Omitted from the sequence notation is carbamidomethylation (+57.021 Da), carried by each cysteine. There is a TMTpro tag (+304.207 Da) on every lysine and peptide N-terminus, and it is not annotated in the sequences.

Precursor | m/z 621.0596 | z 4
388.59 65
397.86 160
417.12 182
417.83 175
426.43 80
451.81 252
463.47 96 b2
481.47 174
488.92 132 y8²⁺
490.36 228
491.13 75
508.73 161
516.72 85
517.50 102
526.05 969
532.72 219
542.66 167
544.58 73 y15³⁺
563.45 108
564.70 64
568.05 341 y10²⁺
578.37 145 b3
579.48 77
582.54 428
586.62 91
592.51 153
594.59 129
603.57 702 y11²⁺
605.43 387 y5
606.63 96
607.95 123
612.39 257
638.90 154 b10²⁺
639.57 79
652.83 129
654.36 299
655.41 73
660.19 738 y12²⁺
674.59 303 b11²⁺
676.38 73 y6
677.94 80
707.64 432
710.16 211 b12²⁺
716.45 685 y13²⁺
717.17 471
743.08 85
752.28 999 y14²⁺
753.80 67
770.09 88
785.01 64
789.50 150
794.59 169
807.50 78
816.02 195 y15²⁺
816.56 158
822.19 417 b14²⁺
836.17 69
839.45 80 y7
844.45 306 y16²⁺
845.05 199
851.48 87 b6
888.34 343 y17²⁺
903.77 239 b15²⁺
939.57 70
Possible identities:
1) SADESGQALLAASHYASDEVR	very strong
Modifications: only the fixed ones
Error: -0.4 ppm
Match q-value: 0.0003
Protein: Spectrin alpha chain, non-erythrocytic 1 (Sptan1, P16546)
Location: 419-439
Precursor neutral mass: 2480.209 Da

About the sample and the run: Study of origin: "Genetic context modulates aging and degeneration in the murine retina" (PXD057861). Sample source (organism): Mus musculus. Sample conditions: material: retina; mixed conditions: nine mouse strains at 4, 12 and 18 months, both sexes, plus pooled carrier channel. The proteins were cleaved with trypsin. MS2 spectra: CID, acquired on Orbitrap Eclipse. Expect fragment mass errors of up to 0.5 m/z.